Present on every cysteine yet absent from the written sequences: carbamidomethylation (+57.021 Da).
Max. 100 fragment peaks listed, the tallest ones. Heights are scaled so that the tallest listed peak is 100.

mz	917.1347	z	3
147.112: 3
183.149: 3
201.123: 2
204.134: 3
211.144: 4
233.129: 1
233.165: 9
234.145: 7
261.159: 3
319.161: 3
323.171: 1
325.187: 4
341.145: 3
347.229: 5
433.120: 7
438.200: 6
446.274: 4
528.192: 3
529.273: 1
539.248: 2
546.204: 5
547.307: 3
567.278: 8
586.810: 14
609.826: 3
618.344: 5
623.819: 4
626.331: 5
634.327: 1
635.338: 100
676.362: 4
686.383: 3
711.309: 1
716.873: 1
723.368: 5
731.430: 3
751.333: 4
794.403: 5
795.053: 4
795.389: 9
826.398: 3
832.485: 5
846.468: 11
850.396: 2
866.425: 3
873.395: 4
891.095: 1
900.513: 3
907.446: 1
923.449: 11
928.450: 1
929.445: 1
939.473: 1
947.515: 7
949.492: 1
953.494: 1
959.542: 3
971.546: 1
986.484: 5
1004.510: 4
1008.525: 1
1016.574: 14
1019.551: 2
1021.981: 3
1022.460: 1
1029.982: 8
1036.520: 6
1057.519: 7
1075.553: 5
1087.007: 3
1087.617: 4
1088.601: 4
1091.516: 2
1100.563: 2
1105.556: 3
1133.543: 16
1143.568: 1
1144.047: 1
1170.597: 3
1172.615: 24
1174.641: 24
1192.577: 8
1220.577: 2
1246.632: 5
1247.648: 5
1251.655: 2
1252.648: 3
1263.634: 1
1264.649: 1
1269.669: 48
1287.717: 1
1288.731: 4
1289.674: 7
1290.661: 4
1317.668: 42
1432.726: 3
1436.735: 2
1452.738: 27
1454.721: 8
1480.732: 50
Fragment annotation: y1 147.112 | int. LS 201.123 | a2 233.165 | y2 234.145 | b2 261.159 | int. PPQ 323.171 | int. PQD 341.145 | y3 347.229 | int. PPQD 438.200 | int. PPQDT 539.248 | y5 547.307 | b9++ 567.278 | y11++ 586.810 | y6 618.344 | b10++ 623.819 | y12-H2O++ 626.331 | y12++ 635.338 | y13++ 716.873 | y7 731.430 | y8 832.485 | b8 1004.510 | b18-H2O++ 1057.519 | y10 1075.553 | a9 1105.556 | b9 1133.543 | y11 1172.615 | b10 1246.632 | y12-H2O 1251.655 | y12-NH3 1252.648 | y12 1269.669 | a11 1289.674 | b11 1317.668 | y13 1432.726 | a12 1452.738 | b12 1480.732
Top candidate: FIEEVRTEELAYPPQDTLAAELSK
Match probability: 99%
Close rivals: none found
Mods: none
Formula: C123H193N29O42
Precursor mass error: -1.3 ppm
Matched intensity: 63%
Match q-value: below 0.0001
From protein: Putative transcriptional regulator (Bd3060, Q6MIT8)
Location: 82-105
Species: Bdellovibrio bacteriovorus
Observed mass: 2748.382 Da

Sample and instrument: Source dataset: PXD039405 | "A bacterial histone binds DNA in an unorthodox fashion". Sample conditions: organism: Bdellovibrio bacteriovorus; material: cells; extract: whole cell extract; method: Q Exactive, HCD, 120 min gradient. Peptides were produced with trypsin as the protease. Fragmentation: HCD.